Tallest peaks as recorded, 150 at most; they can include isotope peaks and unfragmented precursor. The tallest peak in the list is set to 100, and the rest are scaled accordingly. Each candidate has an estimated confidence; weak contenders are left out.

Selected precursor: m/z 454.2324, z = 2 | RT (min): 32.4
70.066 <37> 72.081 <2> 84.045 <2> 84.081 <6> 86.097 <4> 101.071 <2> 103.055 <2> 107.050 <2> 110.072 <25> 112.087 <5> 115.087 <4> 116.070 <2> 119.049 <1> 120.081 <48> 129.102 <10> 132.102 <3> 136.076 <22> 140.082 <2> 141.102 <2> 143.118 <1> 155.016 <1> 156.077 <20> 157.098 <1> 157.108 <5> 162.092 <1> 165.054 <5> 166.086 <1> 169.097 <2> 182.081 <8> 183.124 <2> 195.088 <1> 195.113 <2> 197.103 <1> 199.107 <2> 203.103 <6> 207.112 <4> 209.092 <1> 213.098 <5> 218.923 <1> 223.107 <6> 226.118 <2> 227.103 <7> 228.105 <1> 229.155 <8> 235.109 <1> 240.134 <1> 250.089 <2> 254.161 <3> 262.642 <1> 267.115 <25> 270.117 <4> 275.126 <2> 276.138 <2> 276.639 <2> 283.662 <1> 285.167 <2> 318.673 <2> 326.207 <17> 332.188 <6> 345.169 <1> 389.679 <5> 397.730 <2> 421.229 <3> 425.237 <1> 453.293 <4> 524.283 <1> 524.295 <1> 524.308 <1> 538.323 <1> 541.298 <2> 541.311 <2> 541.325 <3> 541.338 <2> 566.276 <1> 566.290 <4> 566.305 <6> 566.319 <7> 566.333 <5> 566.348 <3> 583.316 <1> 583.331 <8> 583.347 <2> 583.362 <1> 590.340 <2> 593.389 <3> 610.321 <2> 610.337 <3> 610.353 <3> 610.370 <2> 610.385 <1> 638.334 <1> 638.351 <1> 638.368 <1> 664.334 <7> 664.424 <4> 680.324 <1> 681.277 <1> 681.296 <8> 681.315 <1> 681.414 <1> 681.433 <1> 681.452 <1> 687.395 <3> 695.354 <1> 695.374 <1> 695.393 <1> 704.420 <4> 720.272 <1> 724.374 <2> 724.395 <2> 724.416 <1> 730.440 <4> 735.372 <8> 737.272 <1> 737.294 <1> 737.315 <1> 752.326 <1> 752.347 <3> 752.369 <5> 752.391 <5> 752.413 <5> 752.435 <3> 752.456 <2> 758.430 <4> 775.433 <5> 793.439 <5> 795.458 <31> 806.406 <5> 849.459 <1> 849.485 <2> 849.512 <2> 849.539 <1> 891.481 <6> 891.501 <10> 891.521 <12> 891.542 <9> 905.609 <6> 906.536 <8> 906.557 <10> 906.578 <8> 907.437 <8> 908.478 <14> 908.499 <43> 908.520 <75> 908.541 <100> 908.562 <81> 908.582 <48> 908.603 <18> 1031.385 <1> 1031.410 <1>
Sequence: RMGPPVGGH
Conf.: moderate
Fragment assignments:
70.066 → immonium P
72.081 → immonium V
110.072 → immonium H
112.087 → immonium R-NH3
156.077 → y1
195.088 → y2-H2O
213.098 → y2
270.117 → y3
345.169 → b3
610.353 → a6
638.351 → b6
695.374 → b7
724.395 → a8
735.372 → b8-NH3
752.391 → b8

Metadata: The sample derives from Homo sapiens. Conditions of this sample: extract: MHC class I immunoprecipitated peptides. No digest: the peptides were measured without adding a protease. The experiment used orbitrap as its mass spectrometer.